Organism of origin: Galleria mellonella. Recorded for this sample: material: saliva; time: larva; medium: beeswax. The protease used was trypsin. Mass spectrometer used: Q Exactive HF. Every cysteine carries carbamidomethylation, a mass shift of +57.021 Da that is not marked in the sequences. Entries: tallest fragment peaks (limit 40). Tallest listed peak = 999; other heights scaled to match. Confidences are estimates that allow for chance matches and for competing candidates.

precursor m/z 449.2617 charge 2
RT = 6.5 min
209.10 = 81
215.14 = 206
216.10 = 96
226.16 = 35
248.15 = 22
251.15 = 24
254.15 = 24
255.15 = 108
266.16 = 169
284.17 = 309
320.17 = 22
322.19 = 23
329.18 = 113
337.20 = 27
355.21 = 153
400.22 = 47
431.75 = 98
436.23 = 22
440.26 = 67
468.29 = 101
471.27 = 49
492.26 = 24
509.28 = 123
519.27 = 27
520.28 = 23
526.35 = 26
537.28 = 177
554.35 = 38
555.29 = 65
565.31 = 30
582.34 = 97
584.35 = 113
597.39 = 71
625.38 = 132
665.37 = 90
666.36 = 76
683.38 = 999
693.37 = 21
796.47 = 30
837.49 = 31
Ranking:
  TITNLAHK 0.99
Calculated monoisotopic mass: 896.5080 Da | Mass error: +1.0 ppm | Bond coverage: 6 of 7 | Precursor neutral mass: 896.509 Da | Residues the ladder does not order: H7-K8
Fragment assignments: 209.10: internal AH, 215.14: b(2), 216.10: internal TN, 266.16: y(2)-H2O, 284.17: y(2), 322.19: internal LAH, 329.18: internal ITN, 337.20: y(3)-H2O, 355.21: y(3), 400.22: internal TNLA, 436.23: internal NLAH, 468.29: y(4), 565.31: y(5)-NH3, 582.34: y(5), 665.37: y(6)-H2O, 666.36: y(6)-NH3, 683.38: y(6), 796.47: y(7)